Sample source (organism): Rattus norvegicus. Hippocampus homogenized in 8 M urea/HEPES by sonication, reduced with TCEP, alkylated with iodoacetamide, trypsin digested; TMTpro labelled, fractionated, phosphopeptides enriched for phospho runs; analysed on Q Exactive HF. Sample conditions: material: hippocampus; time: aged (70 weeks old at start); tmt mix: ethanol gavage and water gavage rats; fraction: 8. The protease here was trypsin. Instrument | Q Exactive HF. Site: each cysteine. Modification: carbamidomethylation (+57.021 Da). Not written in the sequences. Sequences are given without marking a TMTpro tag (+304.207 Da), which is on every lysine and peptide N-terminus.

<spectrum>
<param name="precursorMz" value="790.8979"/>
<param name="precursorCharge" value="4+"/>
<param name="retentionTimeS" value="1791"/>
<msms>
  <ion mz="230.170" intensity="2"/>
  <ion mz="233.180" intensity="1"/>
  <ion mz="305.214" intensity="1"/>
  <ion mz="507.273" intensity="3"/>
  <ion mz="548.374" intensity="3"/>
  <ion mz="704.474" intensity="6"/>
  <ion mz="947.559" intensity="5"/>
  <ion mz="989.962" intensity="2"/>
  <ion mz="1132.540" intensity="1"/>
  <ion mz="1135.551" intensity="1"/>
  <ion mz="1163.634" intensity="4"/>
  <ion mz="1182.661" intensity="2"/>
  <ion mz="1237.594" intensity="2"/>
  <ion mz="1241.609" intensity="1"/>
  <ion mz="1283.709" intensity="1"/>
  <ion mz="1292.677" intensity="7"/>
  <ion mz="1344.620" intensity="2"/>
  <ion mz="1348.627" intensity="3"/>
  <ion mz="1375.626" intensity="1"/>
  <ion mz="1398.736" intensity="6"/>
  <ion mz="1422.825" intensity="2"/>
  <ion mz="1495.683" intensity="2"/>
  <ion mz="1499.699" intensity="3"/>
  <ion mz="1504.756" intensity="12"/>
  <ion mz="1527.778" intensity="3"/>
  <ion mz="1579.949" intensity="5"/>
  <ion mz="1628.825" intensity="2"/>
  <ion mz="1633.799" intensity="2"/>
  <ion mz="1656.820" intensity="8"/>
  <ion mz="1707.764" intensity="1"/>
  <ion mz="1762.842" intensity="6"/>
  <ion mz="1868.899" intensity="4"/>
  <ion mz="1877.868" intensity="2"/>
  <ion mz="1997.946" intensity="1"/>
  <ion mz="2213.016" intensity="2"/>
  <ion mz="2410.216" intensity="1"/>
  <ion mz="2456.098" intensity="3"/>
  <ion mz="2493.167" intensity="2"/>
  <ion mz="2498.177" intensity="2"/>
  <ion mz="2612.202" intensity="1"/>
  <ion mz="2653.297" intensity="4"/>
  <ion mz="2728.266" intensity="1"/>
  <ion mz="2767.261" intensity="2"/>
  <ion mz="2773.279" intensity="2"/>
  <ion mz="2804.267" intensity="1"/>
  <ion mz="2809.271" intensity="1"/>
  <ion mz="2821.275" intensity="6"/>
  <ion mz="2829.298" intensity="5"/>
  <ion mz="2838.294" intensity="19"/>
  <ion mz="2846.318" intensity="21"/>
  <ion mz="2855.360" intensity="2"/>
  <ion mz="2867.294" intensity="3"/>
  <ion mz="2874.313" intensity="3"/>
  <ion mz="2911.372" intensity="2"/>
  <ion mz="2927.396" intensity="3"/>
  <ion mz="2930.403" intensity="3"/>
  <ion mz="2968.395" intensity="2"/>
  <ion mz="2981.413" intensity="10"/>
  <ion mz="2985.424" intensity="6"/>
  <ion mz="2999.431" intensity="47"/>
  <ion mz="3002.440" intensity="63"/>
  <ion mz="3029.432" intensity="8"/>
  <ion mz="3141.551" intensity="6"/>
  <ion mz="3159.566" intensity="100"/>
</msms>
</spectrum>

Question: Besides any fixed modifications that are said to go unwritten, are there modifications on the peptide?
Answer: No reportable modification.

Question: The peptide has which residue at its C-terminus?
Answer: Lysine (K)

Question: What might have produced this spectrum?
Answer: {"SDNEKTDEEPDESEAGDRPK": "secure, 99%"}

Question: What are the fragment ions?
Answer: {"305.214": "whole tag", "507.273": "b2", "548.374": "y2", "704.474": "y3", "947.559": "y6", "989.962": "y15²⁺", "1163.634": "y8", "1182.661": "b5", "1283.709": "b6", "1292.677": "y9", "1398.736": "b7", "1504.756": "y11", "1527.778": "b8", "1628.825": "a9", "1633.799": "y12", "1656.820": "b9", "1762.842": "y13", "1868.899": "b11", "1877.868": "y14", "1997.946": "b12"}

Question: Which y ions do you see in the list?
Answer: y2, y3, y6, y8, y9, y11, y12, y13, y14 and y15.

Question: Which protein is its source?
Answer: X-ray repair cross complementing 5 (Xrcc5, A0ABK0LB79), residues 57 to 76; the same sequence is also encoded elsewhere (other genes: 1).

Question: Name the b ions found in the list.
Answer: b2, b5, b6, b7, b8, b9, b11 and b12.